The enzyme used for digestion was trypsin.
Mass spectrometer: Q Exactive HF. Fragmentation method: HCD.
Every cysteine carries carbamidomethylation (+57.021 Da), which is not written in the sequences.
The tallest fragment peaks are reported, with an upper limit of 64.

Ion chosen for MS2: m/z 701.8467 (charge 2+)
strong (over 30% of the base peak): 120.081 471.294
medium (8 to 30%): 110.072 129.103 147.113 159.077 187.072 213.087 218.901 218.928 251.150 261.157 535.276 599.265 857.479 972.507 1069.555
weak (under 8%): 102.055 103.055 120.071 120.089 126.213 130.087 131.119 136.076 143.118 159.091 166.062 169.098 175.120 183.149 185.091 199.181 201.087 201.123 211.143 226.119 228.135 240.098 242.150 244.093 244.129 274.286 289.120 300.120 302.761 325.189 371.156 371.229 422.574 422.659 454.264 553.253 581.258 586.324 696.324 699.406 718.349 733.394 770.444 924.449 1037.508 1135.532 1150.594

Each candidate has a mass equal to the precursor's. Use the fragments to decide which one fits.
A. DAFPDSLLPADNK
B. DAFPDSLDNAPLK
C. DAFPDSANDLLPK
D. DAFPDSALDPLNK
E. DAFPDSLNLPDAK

Select D (DAFPDSALDPLNK). Matches (b and y ions) = 8 for A, 7 for B, 8 for C, 10 for D and 7 for E.

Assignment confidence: firm, 99%
Ion assignments:
  147.113 y1 +K
  261.157 y2 +N
  471.294 y4 +PL
  586.324 y5 +D
  699.406 y6 +L
  770.444 y7 +A
  857.479 y8 +S
  972.507 y9 +D
  1069.555 y10 +P
  187.072 b2 +DA
  129.103 y1-H2O
  130.087 y1-NH3
  244.129 y2-NH3
  454.264 y4-NH3
  159.077 a2
  183.149 int(PL-CO)
  185.091 int(PD-CO)
  211.143 int(PL)
  213.087 int(PD)
  228.135 int(LN)
  300.120 int(PDS)
  325.189 int(PLN)
  371.156 int(PDSA)
  599.265 int(PDSALD)
  120.081 immonium F